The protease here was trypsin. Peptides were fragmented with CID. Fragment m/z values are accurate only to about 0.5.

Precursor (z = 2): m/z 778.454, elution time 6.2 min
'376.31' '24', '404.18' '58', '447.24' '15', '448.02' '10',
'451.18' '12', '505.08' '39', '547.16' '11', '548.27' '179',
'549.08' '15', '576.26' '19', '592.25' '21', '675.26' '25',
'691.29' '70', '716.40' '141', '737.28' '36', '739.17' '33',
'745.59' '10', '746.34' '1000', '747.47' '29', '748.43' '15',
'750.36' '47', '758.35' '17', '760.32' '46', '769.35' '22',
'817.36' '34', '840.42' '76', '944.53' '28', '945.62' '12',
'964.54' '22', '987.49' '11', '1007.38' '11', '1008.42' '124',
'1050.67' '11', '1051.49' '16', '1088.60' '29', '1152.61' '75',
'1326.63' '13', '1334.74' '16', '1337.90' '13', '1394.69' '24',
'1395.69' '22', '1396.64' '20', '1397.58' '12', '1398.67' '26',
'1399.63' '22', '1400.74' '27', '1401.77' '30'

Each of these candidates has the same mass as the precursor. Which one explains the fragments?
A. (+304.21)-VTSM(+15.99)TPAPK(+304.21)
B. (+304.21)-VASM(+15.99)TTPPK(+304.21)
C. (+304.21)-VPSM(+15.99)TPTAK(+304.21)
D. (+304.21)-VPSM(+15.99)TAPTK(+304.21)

A, i.e. (+304.21)-VTSM(+15.99)TPAPK(+304.21). b and y ions that find a matching peak: 13 for A, 6 for B, 3 for C and 3 for D.

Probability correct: 0.99
Peak labels:
y2 548.27
y4 716.40
b7 1008.42
b5 840.42
y8 1152.61
b1 404.18
b2 505.08
y5 817.36
b4 739.17
a1 376.31
y6 964.54
parent-H2O^2 769.35
b3 592.25
y2 13C 549.08
y1 451.18